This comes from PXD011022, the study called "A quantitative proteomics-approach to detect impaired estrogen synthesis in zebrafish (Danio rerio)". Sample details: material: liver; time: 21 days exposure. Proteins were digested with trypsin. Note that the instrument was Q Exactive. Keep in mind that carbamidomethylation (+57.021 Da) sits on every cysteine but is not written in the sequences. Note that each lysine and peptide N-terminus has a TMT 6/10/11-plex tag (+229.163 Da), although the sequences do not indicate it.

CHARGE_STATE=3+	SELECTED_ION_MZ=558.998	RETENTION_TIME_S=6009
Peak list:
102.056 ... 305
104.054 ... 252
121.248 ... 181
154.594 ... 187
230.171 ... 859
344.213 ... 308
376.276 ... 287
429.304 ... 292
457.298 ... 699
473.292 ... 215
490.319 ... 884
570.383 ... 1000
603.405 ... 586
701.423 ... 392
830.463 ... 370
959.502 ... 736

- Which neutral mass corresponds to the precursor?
  1673.972 Da, obtained as 3 × (m/z − 1.00728).

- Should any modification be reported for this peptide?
  No modifications to list.

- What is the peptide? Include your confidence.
  NIIMEEILNK - almost certain

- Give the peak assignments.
  102.06 → imm(E)
104.05 → imm(M)
230.17 → whole tag
344.21 → b1
376.28 → y1
429.30 → a2
457.30 → b2
473.29 → y2-NH3
490.32 → y2
570.38 → b3
603.41 → y3
701.42 → b4
830.46 → b5
959.50 → b6